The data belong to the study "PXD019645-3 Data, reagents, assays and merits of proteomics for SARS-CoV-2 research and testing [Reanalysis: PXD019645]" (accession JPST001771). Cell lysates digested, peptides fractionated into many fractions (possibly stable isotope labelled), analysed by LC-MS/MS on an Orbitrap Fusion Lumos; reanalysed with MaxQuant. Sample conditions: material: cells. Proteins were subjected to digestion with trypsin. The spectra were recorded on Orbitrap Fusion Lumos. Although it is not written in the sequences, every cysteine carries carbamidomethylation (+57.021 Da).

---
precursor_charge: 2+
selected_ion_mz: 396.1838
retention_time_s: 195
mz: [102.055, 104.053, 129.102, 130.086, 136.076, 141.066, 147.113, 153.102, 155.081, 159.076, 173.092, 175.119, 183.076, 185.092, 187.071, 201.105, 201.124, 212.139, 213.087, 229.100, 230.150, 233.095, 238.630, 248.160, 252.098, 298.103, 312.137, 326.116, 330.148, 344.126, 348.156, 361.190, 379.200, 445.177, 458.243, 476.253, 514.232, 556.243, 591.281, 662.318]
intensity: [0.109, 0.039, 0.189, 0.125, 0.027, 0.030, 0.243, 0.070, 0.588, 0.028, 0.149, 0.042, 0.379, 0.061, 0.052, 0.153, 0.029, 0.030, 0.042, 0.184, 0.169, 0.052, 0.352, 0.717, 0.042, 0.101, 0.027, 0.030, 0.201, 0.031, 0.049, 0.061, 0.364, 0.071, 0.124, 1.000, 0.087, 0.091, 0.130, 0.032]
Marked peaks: 147.113 -> y1, 248.160 -> y2, 379.200 -> y3, 476.253 -> y4, 238.630 -> y4^2, 591.281 -> y5, 662.318 -> y6, 129.102 -> y1-18, 130.086 -> y1-17, 230.150 -> y2-18, 361.190 -> y3-18, 458.243 -> y4-18, 183.076 -> b2-18, 298.103 -> b3-18, 102.055 -> a1, 173.092 -> a2, 159.076 -> internal-AD-28, 185.092 -> internal-DP-28, 187.071 -> internal-AD, 201.105 -> internal-PM-28, 213.087 -> internal-DP, 229.100 -> internal-PM, 233.095 -> internal-MT, 312.137 -> internal-PMT-18, 330.148 -> internal-PMT, 344.126 -> internal-DPM, 445.177 -> internal-DPMT, 104.053 -> immonium M
Sequence: EADPMTK
Certainty: confident, 99%
Alternative assignments: n/a
Modifications: none
Elemental formula: C32H54N8O13S
Monoisotopic mass: 790.3531 Da
Mass error: -0.1 ppm
Matched intensity: 82%
Neutral mass: 790.353 Da
Residues whose order the peaks leave open: none